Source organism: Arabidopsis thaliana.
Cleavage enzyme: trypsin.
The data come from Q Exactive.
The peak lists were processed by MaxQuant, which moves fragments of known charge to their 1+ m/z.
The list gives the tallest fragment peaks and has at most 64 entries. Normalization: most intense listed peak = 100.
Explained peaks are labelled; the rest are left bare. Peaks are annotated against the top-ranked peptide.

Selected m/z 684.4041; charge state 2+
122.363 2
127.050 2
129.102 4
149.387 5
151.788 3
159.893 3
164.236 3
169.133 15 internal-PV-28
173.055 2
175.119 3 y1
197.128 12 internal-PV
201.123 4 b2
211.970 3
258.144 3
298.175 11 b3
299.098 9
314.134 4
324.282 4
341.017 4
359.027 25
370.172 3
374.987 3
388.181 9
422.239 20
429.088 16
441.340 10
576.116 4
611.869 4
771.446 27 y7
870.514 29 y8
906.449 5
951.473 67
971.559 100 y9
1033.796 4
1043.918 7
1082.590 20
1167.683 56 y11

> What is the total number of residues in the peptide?
Number of residues: 13.

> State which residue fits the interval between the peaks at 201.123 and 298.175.
Delta = 97.052; match: proline (P) (residue mass 97.053).

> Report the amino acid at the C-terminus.
Arginine, symbol R.

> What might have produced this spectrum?
VTPVTVANGQIIR - confident, 99%